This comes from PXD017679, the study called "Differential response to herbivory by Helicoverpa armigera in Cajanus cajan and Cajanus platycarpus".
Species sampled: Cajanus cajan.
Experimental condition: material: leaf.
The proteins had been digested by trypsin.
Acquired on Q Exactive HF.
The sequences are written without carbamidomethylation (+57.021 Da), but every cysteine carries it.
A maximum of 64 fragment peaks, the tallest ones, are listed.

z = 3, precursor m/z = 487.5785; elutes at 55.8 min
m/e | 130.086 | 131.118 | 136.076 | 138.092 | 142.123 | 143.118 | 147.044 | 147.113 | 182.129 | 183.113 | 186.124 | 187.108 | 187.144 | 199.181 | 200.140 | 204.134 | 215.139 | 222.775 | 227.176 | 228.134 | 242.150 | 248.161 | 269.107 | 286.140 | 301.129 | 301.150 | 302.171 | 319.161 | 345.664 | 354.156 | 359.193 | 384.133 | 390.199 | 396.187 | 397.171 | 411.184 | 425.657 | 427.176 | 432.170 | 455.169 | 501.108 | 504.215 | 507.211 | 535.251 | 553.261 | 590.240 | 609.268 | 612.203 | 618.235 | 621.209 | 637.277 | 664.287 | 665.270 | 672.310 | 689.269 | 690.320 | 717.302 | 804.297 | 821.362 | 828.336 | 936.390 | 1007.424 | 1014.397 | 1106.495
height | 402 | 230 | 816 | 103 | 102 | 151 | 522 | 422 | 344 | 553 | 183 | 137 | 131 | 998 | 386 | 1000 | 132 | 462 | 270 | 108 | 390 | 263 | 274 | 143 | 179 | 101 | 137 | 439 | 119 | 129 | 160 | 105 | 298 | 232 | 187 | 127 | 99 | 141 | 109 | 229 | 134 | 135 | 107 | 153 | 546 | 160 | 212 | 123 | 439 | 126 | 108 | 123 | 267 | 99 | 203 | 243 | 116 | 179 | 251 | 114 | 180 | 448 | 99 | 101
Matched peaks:
y(2)	204.134
a(2)	199.181
Y immonium	136.076
y(5)	553.261
y(9)	1007.424
y(3)	319.161
y(1)	147.113
y(1)-NH3	130.086
int LQ	242.150
int QV-CO	200.140
y(4)	390.199
int MH	269.107
b(2)	227.176
y(7)	821.362
y(6)	690.320
int ADMH	455.169
y(11)-NH3²⁺	609.268
y(2)-H2O	186.124
y(8)	936.390
int HY	301.129
int VAD	286.140
y(2)-NH3	187.108
y(9)²⁺	504.215
y(7)²⁺	411.184
y(6)²⁺	345.664
int MHY	432.170
int QV	228.134
int DMH	384.133
y(3)-H2O	301.150
y(10)	1106.495
Proposed peptide: ILQVADMHYAN(+0.98)GK
How sure: 0.99
Molecular formula: C64H101N17O20S
Intensity explained: 59%
Cleavages seen: 11 of 12
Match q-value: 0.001
Protein: Inactive purple acid phosphatase 29 (KK1_038952, A0A151RB47)
Position in protein: 64-76